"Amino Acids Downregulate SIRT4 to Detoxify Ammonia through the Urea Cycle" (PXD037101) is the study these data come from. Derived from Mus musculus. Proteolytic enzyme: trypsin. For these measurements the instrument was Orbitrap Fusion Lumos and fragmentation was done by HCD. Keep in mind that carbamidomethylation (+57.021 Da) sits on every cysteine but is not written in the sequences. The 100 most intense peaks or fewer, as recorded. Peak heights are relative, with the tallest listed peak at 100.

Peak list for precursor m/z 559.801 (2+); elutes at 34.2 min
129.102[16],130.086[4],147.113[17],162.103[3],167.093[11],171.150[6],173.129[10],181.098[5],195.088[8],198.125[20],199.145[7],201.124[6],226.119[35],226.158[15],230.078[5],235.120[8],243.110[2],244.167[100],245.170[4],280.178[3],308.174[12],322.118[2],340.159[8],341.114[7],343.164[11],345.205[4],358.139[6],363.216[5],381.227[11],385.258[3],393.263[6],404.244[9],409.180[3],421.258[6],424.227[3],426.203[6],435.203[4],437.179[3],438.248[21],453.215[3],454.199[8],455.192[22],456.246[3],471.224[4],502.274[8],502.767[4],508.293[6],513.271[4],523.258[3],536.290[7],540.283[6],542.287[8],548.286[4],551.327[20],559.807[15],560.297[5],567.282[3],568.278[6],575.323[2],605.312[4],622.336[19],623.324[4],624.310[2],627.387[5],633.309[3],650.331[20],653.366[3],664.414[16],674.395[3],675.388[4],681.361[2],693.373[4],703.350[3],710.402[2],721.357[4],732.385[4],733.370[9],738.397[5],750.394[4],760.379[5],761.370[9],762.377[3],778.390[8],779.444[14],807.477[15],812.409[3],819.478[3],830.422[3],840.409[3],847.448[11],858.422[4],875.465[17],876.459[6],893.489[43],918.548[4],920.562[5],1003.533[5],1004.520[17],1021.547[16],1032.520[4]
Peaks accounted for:
147.113	y1
244.167	y2
381.227	y3
438.248	y4
551.327	y5
664.414	y6
779.444	y7
893.489	y8
1021.547	y9
226.119	b2
340.159	b3
455.192	b4
568.278	b5
681.361	b6
129.102	y1-H2O
130.086	y1-NH3
226.158	y2-H2O
363.216	y3-H2O
875.465	y8-H2O
1003.533	y9-H2O
1004.520	y9-NH3
502.274	y9-H2O 2+
502.767	y9-NH3 2+
437.179	b4-H2O
721.357	b7-NH3
858.422	b8-NH3
198.125	a2
540.283	a5
653.366	a6
559.807	precursor 2+
167.093	int(GH-CO)
195.088	int(GH)
230.078	int(ND)
235.120	int(HP)
243.110	int(QN)
308.174	int(LGH)
343.164	int(NDL)
358.139	int(QND)
421.258	int(LLGH)
456.246	int(NDLL)
471.224	int(QNDL)
245.170	y2 isotope
Potential peptides: {"PQNDLLGHPK": "near certain"}
Formula: C49H79N15O15; Calculated mass: 1117.5880 Da; Neutral mass: 1117.587 Da; Order taken from the database: none